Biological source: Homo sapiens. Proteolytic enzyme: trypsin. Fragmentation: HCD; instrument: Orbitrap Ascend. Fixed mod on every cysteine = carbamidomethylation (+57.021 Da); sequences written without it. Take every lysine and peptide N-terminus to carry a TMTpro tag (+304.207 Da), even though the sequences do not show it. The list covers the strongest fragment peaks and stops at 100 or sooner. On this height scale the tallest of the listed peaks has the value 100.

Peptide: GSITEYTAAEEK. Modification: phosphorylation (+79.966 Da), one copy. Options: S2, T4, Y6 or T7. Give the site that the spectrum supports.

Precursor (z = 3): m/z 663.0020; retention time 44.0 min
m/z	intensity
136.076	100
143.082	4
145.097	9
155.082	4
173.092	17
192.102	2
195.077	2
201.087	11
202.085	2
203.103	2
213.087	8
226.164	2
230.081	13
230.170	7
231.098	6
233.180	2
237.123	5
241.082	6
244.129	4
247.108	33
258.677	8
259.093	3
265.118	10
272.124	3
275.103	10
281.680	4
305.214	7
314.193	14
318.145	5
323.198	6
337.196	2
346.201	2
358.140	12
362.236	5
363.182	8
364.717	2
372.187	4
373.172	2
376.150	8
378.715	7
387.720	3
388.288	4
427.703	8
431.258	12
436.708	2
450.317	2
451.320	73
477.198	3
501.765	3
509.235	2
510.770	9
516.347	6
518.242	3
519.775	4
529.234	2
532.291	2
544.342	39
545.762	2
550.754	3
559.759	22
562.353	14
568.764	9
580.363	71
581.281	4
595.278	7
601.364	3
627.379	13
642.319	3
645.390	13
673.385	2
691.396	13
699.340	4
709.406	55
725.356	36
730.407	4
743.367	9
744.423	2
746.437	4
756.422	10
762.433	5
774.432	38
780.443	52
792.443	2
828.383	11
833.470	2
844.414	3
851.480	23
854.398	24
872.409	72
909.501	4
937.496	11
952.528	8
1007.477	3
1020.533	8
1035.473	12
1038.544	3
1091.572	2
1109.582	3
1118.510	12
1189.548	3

It sits on S2: GS(+79.97)ITEYTAAEEK. The ions b(2) at 529.234 and b(3) at 642.319 fit S2 and not T4. Supporting ion data: b(3) at 642.319, b(4) at 743.367 and b(5) at 872.409. Fit: S2, not Y6. S2 fits b(4) at 743.367, b(5) at 872.409 and b(6) at 1035.473; the alternative, T7, fails to.

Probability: 99%
Fragment matches: 136.08 = imm. Y; 143.08 = AA internal; 145.10 = TA-CO internal; 155.08 = TA-H2O internal; 173.09 = TA internal; 201.09 = AE internal; 203.10 = TE-CO internal; 213.09 = TE-H2O internal; 226.16 = y(1)^2+; 231.10 = TE internal; 237.12 = YT-CO internal; 241.08 = EE-H2O internal; 244.13 = TAA internal; 247.11 = YT-H2O internal; 259.09 = EE internal; 265.12 = YT internal; 272.12 = AAE internal; 281.68 = y(2)-H2O^2+; 305.21 = intact tag; 346.20 = y(3)-H2O^2+; 362.24 = b(1); 373.17 = TAAE internal; 431.26 = b(2)-H3PO4; 451.32 = y(1); 529.23 = b(2); 544.34 = b(3)-H3PO4; 562.35 = y(2)-H2O; 580.36 = y(2); 642.32 = b(3); 645.39 = b(4)-H3PO4; 691.40 = y(3)-H2O; 709.41 = y(3); 725.36 = b(4)-H2O; 743.37 = b(4); 762.43 = y(4)-H2O; 774.43 = b(5)-H3PO4; 780.44 = y(4); 833.47 = y(5)-H2O; 844.41 = a(5); 851.48 = y(5); 854.40 = b(5)-H2O; 872.41 = b(5); 937.50 = b(6)-H3PO4; 952.53 = y(6); 1007.48 = a(6); 1035.47 = b(6); 1038.54 = b(7)-H3PO4; 1109.58 = b(8)-H3PO4; 1118.51 = b(7)-H2O; 1189.55 = b(8)-H2O